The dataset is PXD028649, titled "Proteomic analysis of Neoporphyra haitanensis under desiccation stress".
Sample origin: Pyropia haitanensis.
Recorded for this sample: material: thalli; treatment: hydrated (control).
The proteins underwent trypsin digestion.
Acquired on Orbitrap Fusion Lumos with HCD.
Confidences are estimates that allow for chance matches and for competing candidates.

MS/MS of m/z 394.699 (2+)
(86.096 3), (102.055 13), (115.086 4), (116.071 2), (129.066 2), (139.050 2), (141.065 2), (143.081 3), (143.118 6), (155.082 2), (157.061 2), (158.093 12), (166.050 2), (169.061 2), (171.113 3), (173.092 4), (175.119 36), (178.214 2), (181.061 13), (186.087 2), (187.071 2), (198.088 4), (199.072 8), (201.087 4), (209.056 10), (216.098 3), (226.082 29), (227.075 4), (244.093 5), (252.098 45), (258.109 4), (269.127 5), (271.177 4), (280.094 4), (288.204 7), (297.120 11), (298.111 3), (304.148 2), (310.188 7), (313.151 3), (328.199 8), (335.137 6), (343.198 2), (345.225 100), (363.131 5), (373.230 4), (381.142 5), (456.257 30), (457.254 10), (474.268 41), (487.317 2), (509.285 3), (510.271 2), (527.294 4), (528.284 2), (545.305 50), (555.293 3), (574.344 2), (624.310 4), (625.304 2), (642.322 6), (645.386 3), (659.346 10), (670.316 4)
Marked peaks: imm L/I = 86.096, a1+ = 102.055, GL-CO internal = 143.118, y1-NH3+ = 158.093, EG-H2O internal = 169.061, GL internal = 171.113, AE-CO internal = 173.092, y1+ = 175.119, NA internal = 186.087, EG internal = 187.071, AE internal = 201.087, a2+ = 216.098, b2-H2O+ = 226.082, b2+ = 244.093, AEG internal = 258.109, y2-NH3+ = 271.177, y2+ = 288.204, b3-H2O+ = 297.120, y3-NH3+ = 328.199, y3+ = 345.225, y4-H2O+ = 456.257, y4+ = 474.268, y5-H2O+ = 527.294, y5+ = 545.305, y6-NH3+ = 642.322, y6+ = 659.346
First choice: ENAEGLR - near certain, 99%
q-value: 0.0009; Protein: Uncharacterized protein (I4F81_001982, A0ACC3BPG3); Precursor neutral mass: 787.383 Da; Order not fixed by the main ion series: none